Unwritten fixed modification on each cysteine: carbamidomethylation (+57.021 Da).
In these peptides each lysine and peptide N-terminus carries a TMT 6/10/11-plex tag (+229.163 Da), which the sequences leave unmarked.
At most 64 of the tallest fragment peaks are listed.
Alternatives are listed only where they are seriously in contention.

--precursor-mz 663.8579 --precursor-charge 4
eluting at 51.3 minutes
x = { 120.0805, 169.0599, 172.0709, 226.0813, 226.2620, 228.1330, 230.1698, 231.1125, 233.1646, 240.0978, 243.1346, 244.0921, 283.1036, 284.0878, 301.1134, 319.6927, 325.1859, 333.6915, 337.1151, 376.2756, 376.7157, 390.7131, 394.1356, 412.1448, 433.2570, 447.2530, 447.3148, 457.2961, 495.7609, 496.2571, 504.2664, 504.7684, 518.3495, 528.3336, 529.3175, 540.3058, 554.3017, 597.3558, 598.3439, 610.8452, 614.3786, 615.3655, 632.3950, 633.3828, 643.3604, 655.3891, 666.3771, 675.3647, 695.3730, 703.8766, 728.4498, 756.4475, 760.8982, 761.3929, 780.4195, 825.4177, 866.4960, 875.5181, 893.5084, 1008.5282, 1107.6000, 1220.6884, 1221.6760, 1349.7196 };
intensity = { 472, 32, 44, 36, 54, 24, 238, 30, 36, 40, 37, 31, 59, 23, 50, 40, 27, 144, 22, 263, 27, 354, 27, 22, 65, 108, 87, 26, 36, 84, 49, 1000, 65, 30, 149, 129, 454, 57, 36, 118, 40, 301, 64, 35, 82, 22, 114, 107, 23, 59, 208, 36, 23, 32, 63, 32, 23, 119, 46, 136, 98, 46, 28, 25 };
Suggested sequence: LGEHNIDVLEGNEQFIN(-17.03)AAK - medium, 75%
Assigned peaks: 120.0805 = F immonium | 169.0599 = int. N(-17.03)A | 172.0709 = int. GN | 226.0813 = int. NE-H2O | 228.1330 = int. NI | 230.1698 = intact tag | 240.0978 = int. N(-17.03)AA | 243.1346 = int. LE | 244.0921 = int. NE | 283.1036 = int. EGN-H2O | 301.1134 = int. EGN | 333.6915 = b4++ | 376.2756 = y1 | 390.7131 = b5++ | 447.2530 = b6++ | 447.3148 = y2 | 495.7609 = b7-H2O++ | 496.2571 = b7-NH3++ | 504.7684 = b7++ | 518.3495 = y3 | 529.3175 = b3 | 554.3017 = b8++ | 597.3558 = y4-H2O | 598.3439 = y4-NH3 | 610.8452 = b9++ | 615.3655 = y4 | 666.3771 = b4 | 675.3647 = b10++ | 703.8766 = b11++ | 728.4498 = y5 | 760.8982 = b12++ | 761.3929 = b12++ isotope | 780.4195 = b5 | 825.4177 = b13++ | 875.5181 = y6 | 893.5084 = b6 | 1008.5282 = b7 | 1107.6000 = b8 | 1220.6884 = b9 | 1349.7196 = b10

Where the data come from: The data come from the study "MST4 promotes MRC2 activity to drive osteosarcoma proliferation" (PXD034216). The sample was sourced from Homo sapiens. Sample conditions: strain: SaOS-2; material: osteosarcoma cells; tmt mix: MST4 overexpression and empty vector control, three replicates each. Enzymatic digestion was performed using trypsin. MS instrument: Orbitrap Fusion | fragmentation: HCD.